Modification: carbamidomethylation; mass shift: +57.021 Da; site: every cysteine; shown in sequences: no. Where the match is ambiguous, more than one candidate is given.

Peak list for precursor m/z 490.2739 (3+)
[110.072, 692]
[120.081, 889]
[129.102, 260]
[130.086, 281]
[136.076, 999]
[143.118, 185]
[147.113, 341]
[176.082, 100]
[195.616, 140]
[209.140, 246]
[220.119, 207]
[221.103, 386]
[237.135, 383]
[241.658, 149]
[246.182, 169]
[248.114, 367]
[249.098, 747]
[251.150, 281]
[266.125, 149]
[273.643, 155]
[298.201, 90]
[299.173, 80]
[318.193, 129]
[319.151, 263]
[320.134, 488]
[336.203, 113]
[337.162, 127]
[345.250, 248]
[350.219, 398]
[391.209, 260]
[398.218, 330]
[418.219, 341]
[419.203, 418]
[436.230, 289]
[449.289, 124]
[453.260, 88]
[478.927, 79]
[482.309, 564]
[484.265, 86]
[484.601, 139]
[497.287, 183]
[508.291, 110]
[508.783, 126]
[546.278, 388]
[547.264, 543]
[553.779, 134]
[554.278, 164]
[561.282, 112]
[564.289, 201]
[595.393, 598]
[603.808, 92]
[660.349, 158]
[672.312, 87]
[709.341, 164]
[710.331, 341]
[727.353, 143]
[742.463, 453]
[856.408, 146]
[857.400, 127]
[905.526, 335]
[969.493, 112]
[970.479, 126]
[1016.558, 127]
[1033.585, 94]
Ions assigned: 147.113 (y1 +K), 246.182 (y2 +V), 345.250 (y3 +V), 482.309 (y4 +H), 241.658 (y4^2+), 595.393 (y5 +L), 298.201 (y5^2+), 742.463 (y6 +F), 905.526 (y7 +Y), 1033.585 (y8 +Q), 266.125 (b2 +QH), 337.162 (b3 +A), 436.230 (b4 +V), 564.289 (b5 +Q), 727.353 (b6 +Y), 129.102 (y1-H2O), 130.086 (y1-NH3), 1016.558 (y8-NH3), 508.783 (y8-NH3^2+), 248.114 (b2-H2O), 249.098 (b2-NH3), 319.151 (b3-H2O), 320.134 (b3-NH3), 418.219 (b4-H2O), 419.203 (b4-NH3), 546.278 (b5-H2O), 547.264 (b5-NH3), 273.643 (b5-H2O^2+), 709.341 (b6-H2O), 710.331 (b6-NH3), 856.408 (b7-H2O), 857.400 (b7-NH3), 969.493 (b8-H2O), 970.479 (b8-NH3), 553.779 (b9-H2O^2+), 554.278 (b9-NH3^2+), 603.808 (b10-NH3^2+), 484.265 (precursor-H2O^3+), 484.601 (precursor-NH3^3+), 209.140 (HV-CO internal), 237.135 (HV internal), 251.150 (LH internal), 299.173 (AVQ internal), 336.203 (HVV internal), 350.219 (LHV internal), 398.218 (FLH internal), 449.289 (LHVV internal), 497.287 (FLHV internal), 561.282 (YFLH internal), 110.072 (imm H), 120.081 (imm F), 136.076 (imm Y)
Proposed peptide: QHAVQYFLHVVK
P(correct): 99%
Molecular formula: C70H105N19O16
Error: +0.8 ppm
Intensity explained: 89%
Bonds covered: 10 of 11
From protein: Vacuolar protein sorting-associated protein 4B (VPS4B, O75351)
Precursor neutral mass: 1467.800 Da

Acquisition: Organism: Homo sapiens. How were the ions fragmented? By HCD.